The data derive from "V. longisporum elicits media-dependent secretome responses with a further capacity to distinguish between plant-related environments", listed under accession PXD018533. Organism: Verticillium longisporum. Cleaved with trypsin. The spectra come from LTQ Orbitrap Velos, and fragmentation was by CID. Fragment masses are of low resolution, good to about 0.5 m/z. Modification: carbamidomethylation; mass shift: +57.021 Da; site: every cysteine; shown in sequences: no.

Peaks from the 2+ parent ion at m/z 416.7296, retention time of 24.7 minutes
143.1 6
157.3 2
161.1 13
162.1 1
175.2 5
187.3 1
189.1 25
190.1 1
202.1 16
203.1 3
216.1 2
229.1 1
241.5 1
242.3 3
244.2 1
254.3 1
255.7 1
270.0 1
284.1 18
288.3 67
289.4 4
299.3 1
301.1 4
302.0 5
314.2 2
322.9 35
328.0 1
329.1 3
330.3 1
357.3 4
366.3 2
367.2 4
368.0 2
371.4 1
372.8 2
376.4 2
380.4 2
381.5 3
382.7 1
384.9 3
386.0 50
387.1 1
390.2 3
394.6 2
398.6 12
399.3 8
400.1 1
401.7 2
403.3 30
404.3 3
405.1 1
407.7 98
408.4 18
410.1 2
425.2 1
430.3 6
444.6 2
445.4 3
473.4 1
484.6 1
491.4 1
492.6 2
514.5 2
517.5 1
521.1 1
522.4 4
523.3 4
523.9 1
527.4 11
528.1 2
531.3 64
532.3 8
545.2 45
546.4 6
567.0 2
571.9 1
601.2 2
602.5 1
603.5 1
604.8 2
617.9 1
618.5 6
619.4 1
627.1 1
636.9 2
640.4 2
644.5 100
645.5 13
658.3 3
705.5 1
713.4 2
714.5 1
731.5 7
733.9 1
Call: TSLQDLR - firm
Modifications: none
Explained intensity: 70%
Bonds covered: 6 of 6
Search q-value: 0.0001
Order not fixed by the main ion series: none
Interpreted peaks:
m/z 161.1: a(2)+
m/z 175.2: y(1)+
m/z 189.1: b(2)+
m/z 284.1: b(3)-H2O+
m/z 288.3: y(2)+
m/z 322.9: y(5)++
m/z 366.3: y(6)++
m/z 403.3: y(3)+
m/z 404.3: y(3)+ M+1
m/z 407.7: parent-H2O++
m/z 430.3: b(4)+
m/z 527.4: b(5)-H2O+
m/z 531.3: y(4)+
m/z 532.3: y(4)+ M+1
m/z 545.2: b(5)+
m/z 546.4: b(5)+ M+1
m/z 644.5: y(5)+
m/z 645.5: y(5)+ M+1
m/z 713.4: y(6)-H2O+
m/z 731.5: y(6)+